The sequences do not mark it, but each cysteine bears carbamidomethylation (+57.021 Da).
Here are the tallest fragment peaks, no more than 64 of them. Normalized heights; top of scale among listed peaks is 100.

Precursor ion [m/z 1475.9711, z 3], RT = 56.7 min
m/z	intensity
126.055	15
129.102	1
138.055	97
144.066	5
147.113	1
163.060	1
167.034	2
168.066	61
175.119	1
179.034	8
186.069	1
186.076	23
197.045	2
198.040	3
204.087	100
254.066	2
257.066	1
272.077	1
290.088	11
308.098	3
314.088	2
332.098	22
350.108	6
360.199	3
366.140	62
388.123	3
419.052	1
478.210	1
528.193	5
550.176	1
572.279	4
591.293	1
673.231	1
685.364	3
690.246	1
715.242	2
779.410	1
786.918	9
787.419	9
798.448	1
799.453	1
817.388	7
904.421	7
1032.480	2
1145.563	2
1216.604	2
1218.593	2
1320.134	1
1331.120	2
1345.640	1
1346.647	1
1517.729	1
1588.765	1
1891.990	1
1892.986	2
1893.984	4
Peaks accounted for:
147.113: y1
478.210: y4
591.293: y5
817.388: y7
904.421: y8
1032.480: y9
1145.563: y10
1216.604: y11
1345.640: y12
1517.729: y14
1588.765: y15
129.102: y1-H2O
138.055: ox HexNAc fragment
144.066: ox HexNAc fragment
168.066: ox HexNAc-2H2O
186.076: ox HexNAc-H2O
204.087: ox HexNAc
366.140: ox HexHexNAc
528.193: ox Hex2HexNAc
1218.593: Y0^2
1320.134: Y1^2
1346.647: y12 isotope
Likeliest peptide: SLGEVNFTATAEALQSPELCGNK with an N-glycan of about 1988 Da, composition not settled, taking the precursor as the M+2 isotope peak
Est. probability: 90%

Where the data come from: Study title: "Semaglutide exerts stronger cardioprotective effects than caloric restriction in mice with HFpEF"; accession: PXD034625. Taxon: Mus musculus. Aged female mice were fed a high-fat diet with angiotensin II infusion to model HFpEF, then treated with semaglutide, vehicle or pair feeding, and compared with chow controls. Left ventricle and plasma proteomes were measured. The sample: material: blood plasma. Peptides were generated by digestion with trypsin. Method used for fragmentation: HCD.